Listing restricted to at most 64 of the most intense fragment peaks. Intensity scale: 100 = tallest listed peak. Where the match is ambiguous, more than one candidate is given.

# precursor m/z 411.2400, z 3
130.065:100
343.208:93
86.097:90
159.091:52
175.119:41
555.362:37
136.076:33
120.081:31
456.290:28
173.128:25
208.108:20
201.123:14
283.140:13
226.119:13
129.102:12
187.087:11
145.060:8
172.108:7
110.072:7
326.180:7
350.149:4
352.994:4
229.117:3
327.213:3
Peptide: SLEFTVVIPAR
Estimated confidence: 0.99
Modifications: none
Elemental formula: C57H94N14O16
Mass error: +0.8 ppm
Explained intensity: 57%
From protein: 3-deoxy-manno-octulosonate cytidylyltransferase (kdsB, Q88LM7)
Species: Pseudomonas putida
Peak identities: 343.208: y3 | 86.097: imm(L/I) | 175.119: y1 | 555.362: y5 | 120.081: imm(F) | 456.290: y4 | 173.128: a2 | 201.123: b2 | 172.108: y3 2+ | 326.180: y3-NH3

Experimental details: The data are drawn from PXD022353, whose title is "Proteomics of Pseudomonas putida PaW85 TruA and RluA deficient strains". This one is from Pseudomonas putida KT2440. The digestion used trypsin. These spectra were measured on LTQ Orbitrap XL.